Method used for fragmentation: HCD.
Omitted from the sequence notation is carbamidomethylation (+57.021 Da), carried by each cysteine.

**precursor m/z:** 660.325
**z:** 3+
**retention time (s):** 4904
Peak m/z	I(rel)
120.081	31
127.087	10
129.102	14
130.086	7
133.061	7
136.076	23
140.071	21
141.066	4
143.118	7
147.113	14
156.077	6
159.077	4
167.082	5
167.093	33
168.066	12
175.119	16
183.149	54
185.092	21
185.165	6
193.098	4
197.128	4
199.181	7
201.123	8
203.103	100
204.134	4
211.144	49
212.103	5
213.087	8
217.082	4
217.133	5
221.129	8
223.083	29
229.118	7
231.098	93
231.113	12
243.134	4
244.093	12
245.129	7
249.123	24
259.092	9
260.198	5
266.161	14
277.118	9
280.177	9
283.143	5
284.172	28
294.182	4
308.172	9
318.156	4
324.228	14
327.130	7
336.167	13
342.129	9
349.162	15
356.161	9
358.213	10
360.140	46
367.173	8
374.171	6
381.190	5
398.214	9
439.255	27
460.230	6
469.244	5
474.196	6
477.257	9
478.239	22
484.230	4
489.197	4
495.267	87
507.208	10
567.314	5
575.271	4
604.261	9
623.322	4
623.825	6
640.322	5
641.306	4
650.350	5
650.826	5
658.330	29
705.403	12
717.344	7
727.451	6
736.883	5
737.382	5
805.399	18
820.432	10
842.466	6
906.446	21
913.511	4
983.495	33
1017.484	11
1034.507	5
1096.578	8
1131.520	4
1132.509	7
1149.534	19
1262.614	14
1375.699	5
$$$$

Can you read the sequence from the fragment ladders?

Taking the precursor at m/z 660.325 with its charge of 3+, we get a neutral mass of 1977.953 Da.

Series: y; read from: C-terminus; start: water plus a proton (19.018):
y1 147.113: +128.095 = K
y2 284.172: +137.059 = H
y3 398.214: +114.042 = N
y4 495.267: +97.053 = P
y5 658.330: +163.063 = Y
y6 805.399: +147.069 = F
y7 906.446: +101.047 = T
y8 1034.507: +128.061 = Q
y9 1149.534: +115.027 = D
y10 1262.614: +113.080 = L/I
y11 1375.699: +113.085 = L/I
Step from the last y ion to MH+: 603.26 = a gap of unknown composition

b series (read from the N-terminus; start 1.007, a proton):
b2 231.098: +230.091 = a gap, perhaps E + T, or M + V
b3 360.140: +129.042 = E
b4 507.208: +147.068 = F
b5 604.261: +97.053 = P
b6 717.344: +113.083 = L/I

That gives [230.091]EFPLLDQTFYPNHK; these steps do not settle the rest. L is written for L/I.

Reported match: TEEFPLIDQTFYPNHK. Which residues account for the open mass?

Gap 230.091 -> TE (230.090)
The whole peptide comes to 1977.947 Da, against 1977.953 measured.

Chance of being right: 0.99
Fragment annotation: 120.081 = Imm-F | 129.102 = y1-18 | 130.086 = y1-17 | 136.076 = Imm-Y | 147.113 = y1 | 183.149 = PL-28 internal | 201.123 = ID-28 internal | 203.103 = a2 | 211.144 = PL internal | 212.103 = PN internal | 213.087 = b2-18 | 217.133 = FP-28 internal | 221.129 = TF-28 internal | 229.118 = ID internal | 231.098 = b2 | 231.113 = TF-18 internal | 244.093 = DQ internal | 245.129 = FP internal | 249.123 = TF internal | 259.092 = EE internal | 266.161 = y2-18 | 277.118 = EF internal | 284.172 = y2 | 324.228 = PLI internal | 342.129 = b3-18 | 349.162 = PNH internal | 356.161 = EFP-18 internal | 358.213 = FPL internal | 360.140 = b3 | 374.171 = EFP internal | 381.190 = y3-17 | 398.214 = y3 | 439.255 = PLID internal | 477.257 = y4-18 | 478.239 = y4-17 | 489.197 = b4-18 | 495.267 = y4 | 507.208 = b4 | 567.314 = PLIDQ internal | 575.271 = y9^2 | 604.261 = b5 | 641.306 = y5-17 | 658.330 = y5 | 717.344 = b6 | 736.883 = y12^2 | 737.382 = y12^2 13C | 805.399 = y6 | 906.446 = y7 | 1017.484 = y8-17 | 1034.507 = y8 | 1131.520 = y9-18 | 1132.509 = y9-17 | 1149.534 = y9 | 1262.614 = y10 | 1375.699 = y11